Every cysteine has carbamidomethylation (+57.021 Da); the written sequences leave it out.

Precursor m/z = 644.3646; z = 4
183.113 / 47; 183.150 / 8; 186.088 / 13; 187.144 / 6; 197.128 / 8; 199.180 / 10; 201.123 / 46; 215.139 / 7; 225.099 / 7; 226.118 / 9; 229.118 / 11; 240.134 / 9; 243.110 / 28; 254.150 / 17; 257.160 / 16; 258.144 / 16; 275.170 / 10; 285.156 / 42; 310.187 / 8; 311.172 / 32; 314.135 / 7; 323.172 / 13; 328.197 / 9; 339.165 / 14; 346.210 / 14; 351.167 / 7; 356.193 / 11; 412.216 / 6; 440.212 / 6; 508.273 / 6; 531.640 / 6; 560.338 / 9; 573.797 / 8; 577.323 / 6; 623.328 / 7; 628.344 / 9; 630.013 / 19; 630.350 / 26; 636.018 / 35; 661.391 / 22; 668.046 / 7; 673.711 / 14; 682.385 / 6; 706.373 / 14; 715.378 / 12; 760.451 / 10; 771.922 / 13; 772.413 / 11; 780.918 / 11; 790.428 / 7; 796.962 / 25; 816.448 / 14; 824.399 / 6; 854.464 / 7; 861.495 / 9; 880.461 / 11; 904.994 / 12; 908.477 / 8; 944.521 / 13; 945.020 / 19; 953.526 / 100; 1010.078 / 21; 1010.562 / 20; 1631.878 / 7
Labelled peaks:
  275.170 y2 +QK
  346.210 y3 +A
  560.338 y5 +TL
  661.391 y6 +T
  760.451 y7 +V
  861.495 y8 +T
  796.962 y14(2+)
  531.640 y14(3+)
  854.464 y15(2+) +D
  904.994 y16(2+) +T
  953.526 y17(2+) +P
  636.018 y17(3+)
  1010.078 y18(2+) +L
  673.711 y18(3+)
  201.123 b2 +VT
  257.160 y2-H2O
  258.144 y2-NH3
  328.197 y3-H2O
  944.521 y17-H2O(2+)
  945.020 y17-NH3(2+)
  183.113 b2-H2O
  254.150 b3-H2O
  186.088 int AN
  187.144 int TL-CO
  197.128 int VP
  215.139 int TL
  229.118 int DL
  243.110 int ANG
  285.156 int NGL
  314.135 int PTD
  356.193 int ANGL
  682.385 int PTDLRV
Interpretation: VTANGLLPTDLRVPEHTVTTLAQK, 0.99
Theoretical neutral mass: 2573.4177 Da | Matched intensity: 64% | Bond coverage: 12 of 23 | Species: Caenorhabditis elegans | Residues the ladder does not order: V1-T2, A3-L6, L11-H16, T20-L21, Q23-K24

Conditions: Species listed for the study: Caenorhabditis elegans and Homo sapiens. Digestion enzyme: trypsin. Mass spectrometer Q Exactive HF, fragmentation HCD.